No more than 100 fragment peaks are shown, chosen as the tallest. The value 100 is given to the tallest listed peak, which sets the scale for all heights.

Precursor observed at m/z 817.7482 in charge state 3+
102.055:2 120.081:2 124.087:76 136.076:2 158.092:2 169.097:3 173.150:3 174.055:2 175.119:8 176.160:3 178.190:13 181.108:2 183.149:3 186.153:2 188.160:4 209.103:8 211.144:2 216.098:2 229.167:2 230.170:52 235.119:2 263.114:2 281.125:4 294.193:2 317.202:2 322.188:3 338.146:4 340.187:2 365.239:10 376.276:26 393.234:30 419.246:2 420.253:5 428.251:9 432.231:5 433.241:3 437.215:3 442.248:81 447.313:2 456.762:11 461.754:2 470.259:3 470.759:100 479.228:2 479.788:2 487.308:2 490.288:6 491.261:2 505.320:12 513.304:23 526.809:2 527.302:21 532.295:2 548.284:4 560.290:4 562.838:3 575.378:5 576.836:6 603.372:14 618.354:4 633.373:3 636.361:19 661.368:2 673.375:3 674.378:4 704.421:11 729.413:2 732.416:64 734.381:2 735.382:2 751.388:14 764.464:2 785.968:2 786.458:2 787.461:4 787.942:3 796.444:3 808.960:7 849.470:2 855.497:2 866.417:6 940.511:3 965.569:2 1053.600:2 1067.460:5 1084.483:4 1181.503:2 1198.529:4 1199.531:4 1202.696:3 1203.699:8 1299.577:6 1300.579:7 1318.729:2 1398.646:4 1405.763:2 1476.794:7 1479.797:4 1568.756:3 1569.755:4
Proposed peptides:
* [TMT6plex]-YPIEHGIITNW[Dioxidation]DDMEK[TMT6plex] (confidence 90%)
Formula: C104[13C]8H169N23[15N]2O34S
Intensity explained: 38%
Neutral mass: 2450.223 Da
Order taken from the database: H5-I8
Peaks accounted for:
- 732.416: b4
- 230.170: whole tag
- 393.234: b1
- 376.276: y1
- 636.361: y3
- 603.372: b3
- 751.388: y4
- 505.320: y2
- 704.421: a4
- 365.239: a1
- 1300.579: y8 M+1
- 1299.577: y8
- 866.417: y5
- 490.288: b2
- 576.836: b8 2+
- 575.378: a3
- 1067.460: y6-NH3
- 1199.531: y7 M+1
- 1084.483: y6
- 1198.529: y7
- 618.354: y3-H2O
- 437.215: internal IEHG
- 340.187: internal PIE
- 487.308: y2-H2O
- 102.055: E immonium
- 1181.503: y7-NH3
- 136.076: Y immonium

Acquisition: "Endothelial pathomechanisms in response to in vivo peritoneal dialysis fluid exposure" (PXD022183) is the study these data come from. Derived from Homo sapiens. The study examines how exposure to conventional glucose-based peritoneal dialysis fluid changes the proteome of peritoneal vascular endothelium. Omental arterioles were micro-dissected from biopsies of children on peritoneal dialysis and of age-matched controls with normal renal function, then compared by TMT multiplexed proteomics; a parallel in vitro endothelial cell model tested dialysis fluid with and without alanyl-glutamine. Protease: trypsin. Recorded with HCD fragmentation (instrument: Q Exactive).